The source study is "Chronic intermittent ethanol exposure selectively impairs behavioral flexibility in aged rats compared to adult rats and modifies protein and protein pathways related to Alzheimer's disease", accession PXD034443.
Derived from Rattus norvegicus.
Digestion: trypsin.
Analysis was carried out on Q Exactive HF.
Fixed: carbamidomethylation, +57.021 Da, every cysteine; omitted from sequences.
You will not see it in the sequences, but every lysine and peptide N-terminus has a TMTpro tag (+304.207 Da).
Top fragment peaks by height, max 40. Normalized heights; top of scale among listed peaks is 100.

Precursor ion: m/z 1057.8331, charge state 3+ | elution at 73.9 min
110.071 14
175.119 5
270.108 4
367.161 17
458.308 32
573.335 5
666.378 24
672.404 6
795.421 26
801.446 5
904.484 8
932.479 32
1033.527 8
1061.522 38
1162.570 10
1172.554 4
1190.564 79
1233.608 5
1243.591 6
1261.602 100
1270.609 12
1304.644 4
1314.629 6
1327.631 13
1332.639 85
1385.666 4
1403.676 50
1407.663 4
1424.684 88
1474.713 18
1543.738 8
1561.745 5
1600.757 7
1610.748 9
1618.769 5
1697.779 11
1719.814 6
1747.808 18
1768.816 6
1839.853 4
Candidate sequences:
* FVDEHEEAAAASGEPGPDPCEVDGLLR	99%
Molecular formula: C129[13C]7H208N34[15N]2O49S | Theoretical neutral mass: 3170.4787 Da | From protein: Actin-related protein 2/3 complex subunit 5-like protein (Arpc5l, A1L108) | Taxon: Rattus norvegicus | Residues whose order the peaks leave open: F1-D3, P17-C20, G24-L26
Assignments:
  110.07 immonium H
  175.12 y1+
  270.11 GPD internal
  367.16 PGPD internal
  458.31 y4+
  573.34 y5+
  666.38 b3+
  672.40 y6+
  795.42 b4+
  801.45 y7+
  904.48 a5+
  932.48 b5+
  1033.53 a6+
  1061.52 b6+
  1162.57 a7+
  1172.55 b7-H2O+
  1190.56 b7+
  1233.61 a8+
  1243.59 b8-H2O+
  1261.60 b8+
  1270.61 y11+
  1304.64 a9+
  1314.63 b9-H2O+
  1327.63 y12+
  1332.64 b9+
  1385.67 b10-H2O+
  1403.68 b10+
  1407.66 y13-NH3+
  1424.68 y13+
  1474.71 b11+
  1543.74 b12-H2O+
  1561.75 b12+
  1600.76 b13-H2O+
  1610.75 y15+
  1618.77 b13+
  1697.78 y16+
  1719.81 a14+
  1747.81 b14+
  1768.82 y17+
  1839.85 y18+